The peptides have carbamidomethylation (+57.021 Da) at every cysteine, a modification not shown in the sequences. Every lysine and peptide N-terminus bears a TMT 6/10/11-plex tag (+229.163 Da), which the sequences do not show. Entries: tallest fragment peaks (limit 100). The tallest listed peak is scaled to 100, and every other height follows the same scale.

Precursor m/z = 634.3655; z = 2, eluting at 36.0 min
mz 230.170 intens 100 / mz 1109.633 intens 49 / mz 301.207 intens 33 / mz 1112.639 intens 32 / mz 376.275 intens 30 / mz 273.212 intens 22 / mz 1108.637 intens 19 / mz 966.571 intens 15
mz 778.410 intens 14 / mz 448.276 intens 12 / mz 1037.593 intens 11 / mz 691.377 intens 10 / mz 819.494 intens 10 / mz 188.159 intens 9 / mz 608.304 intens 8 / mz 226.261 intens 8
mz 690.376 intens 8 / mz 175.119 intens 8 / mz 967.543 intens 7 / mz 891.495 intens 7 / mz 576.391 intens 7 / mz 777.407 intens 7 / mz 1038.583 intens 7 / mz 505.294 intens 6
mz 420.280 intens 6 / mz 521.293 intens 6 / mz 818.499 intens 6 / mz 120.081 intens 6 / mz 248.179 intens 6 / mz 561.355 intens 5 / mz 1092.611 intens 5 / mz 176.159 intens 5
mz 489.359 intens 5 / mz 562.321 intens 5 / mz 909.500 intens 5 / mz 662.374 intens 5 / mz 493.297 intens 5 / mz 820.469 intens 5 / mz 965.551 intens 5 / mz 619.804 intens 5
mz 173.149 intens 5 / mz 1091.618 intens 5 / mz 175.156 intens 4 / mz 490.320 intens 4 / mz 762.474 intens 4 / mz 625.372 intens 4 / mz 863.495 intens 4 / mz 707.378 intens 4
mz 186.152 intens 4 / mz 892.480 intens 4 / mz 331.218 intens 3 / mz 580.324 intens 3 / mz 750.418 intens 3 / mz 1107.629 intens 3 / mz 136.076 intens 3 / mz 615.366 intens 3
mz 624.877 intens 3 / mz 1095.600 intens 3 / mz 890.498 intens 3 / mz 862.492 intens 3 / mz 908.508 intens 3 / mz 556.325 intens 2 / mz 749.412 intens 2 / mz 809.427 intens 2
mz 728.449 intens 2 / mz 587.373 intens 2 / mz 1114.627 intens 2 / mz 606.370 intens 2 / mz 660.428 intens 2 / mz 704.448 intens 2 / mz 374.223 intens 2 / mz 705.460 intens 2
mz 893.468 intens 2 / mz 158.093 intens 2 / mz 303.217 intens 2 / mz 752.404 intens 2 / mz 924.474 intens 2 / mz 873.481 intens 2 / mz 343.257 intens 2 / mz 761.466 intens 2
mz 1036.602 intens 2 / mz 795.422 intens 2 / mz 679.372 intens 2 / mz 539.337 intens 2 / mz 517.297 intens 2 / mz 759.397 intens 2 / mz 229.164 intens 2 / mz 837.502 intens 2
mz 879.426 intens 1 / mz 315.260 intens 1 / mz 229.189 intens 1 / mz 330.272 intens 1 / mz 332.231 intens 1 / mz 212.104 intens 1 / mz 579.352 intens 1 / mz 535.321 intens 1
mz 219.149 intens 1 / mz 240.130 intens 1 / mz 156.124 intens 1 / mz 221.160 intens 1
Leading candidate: AFCVANK [0.99]
Molecular formula: C51[13C]8H96N12[15N]2O14S
Intensity explained: 38%
Protein match: Arf-GAP with coiled-coil, ANK repeat and PH domain-containing protein 2 (ACAP2, Q15057)
Measured neutral mass: 1266.716 Da
Residues the ladder does not order: none
Assignments:
- 230.170: whole tag
- 301.207: b1
- 376.275: y1
- 273.212: a1
- 778.410: b5
- 448.276: b2
- 608.304: b3
- 420.280: a2
- 120.081: F immonium
- 561.355: y3
- 490.320: y2
- 707.378: b4
- 750.418: a5
- 660.428: y4

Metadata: The biological source of the sample is Homo sapiens. Proteins were proteolysed with trypsin. MS2 spectra: HCD, acquired on Orbitrap Fusion.